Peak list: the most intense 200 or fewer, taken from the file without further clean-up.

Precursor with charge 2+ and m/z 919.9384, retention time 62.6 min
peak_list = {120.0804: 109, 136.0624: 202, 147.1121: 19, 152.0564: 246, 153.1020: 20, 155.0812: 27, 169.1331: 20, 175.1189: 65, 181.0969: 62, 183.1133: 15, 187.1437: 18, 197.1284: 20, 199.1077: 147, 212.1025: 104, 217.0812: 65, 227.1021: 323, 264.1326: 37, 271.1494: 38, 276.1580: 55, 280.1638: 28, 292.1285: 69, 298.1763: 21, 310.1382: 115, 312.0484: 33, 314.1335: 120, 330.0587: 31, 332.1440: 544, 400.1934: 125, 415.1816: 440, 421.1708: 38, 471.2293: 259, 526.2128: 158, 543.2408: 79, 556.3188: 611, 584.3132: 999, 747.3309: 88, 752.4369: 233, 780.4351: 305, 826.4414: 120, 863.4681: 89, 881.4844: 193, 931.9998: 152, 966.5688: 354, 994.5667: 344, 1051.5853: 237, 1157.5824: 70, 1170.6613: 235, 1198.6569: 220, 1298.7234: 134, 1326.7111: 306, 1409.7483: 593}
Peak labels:
* 584.3132 = b5
* 556.3188 = a5
* 1409.7483 = b13-H3PO4
* 332.1440 = y3
* 415.1816 = y4-H3PO4
* 966.5688 = a9
* 994.5667 = b9
* 227.1021 = int PE
* 1326.7111 = b12
* 780.4351 = b7
* 471.2293 = b4
* 1051.5853 = b10
* 1170.6613 = a11
* 752.4369 = a7
* 1198.6569 = b11
* 881.4844 = b8
* 199.1077 = int PE-CO
* 1298.7234 = a12
* 400.1934 = b3
* 314.1335 = y3-H2O
* 120.0804 = imm. F
* 863.4681 = b8-H2O
* 747.3309 = y7-H3PO4
* 543.2408 = y5-H3PO4
* 1157.5824 = y11-H3PO4
* 217.0812 = y2-H2O
* 271.1494 = b2
* 280.1638 = int PVT-H2O
* 298.1763 = int PVT
* 197.1284 = int PV
* 169.1331 = int PV-CO
What it could be:
1. RNEALPVTLGFQT(+79.97)PES: high
Mods: phosphorylation on T13 | Molecular formula: C77H124N21O29P | Mass error: +0.6 ppm | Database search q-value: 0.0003 | From protein: Cytoskeleton-associated protein 2-like (CKAP2L, Q8IYA6) | Residues: 730-745 | Taxon: Homo sapiens | Measured neutral mass: 1837.862 Da | Order taken from the database: R1-N2, P6-V7, P14-S16

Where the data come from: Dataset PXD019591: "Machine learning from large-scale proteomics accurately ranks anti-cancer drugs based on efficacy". This sample is of Homo sapiens origin. Sample details: material: cancer cell line. The peptides come from proteins digested with trypsin. The mass spectrometer was Q Exactive Plus.